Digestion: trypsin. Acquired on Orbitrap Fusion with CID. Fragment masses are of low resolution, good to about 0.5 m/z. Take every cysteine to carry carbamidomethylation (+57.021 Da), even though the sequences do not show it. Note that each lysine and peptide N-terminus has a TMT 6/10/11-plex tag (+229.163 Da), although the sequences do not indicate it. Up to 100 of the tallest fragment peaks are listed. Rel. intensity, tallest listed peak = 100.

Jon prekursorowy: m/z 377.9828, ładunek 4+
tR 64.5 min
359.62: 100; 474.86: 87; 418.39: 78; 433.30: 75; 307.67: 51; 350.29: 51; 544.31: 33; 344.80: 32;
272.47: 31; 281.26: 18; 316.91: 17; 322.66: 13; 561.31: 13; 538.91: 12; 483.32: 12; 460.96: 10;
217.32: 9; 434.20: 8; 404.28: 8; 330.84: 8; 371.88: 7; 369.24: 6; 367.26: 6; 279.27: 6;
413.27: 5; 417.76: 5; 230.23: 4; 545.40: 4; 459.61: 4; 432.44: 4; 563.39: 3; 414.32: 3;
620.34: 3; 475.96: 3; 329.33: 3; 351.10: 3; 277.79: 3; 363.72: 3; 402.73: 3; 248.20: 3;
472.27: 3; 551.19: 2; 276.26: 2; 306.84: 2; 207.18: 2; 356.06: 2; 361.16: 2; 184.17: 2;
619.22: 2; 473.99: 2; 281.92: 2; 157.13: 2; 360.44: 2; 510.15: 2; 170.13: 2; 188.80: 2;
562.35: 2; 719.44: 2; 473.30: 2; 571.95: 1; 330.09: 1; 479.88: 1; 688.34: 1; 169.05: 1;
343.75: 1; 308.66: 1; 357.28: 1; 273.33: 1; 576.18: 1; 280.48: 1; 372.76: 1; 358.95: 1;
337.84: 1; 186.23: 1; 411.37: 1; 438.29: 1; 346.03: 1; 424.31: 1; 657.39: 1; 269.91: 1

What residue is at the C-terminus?
Lysine (K)

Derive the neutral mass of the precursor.
Taking the proton mass 1.00728 off the m/z and then multiplying by 4 gives 1507.902 Da.

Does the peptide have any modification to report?
No reportable modification.

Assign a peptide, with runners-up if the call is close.
#1 HALHFLQGK | 99%

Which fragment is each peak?
y(2)++ = 217.32; y(3)++ = 281.26; b(6)+++ = 316.91; b(4)++ = 344.80; b(7)+++ = 359.62; b(1) = 367.26; b(5)++ = 418.39; y(2) = 433.30; y(2) M+1 = 434.20; b(6)++ = 474.86; b(7)++ = 538.91; y(3) = 561.31; y(3) M+1 = 562.35

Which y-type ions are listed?
y2 and y3.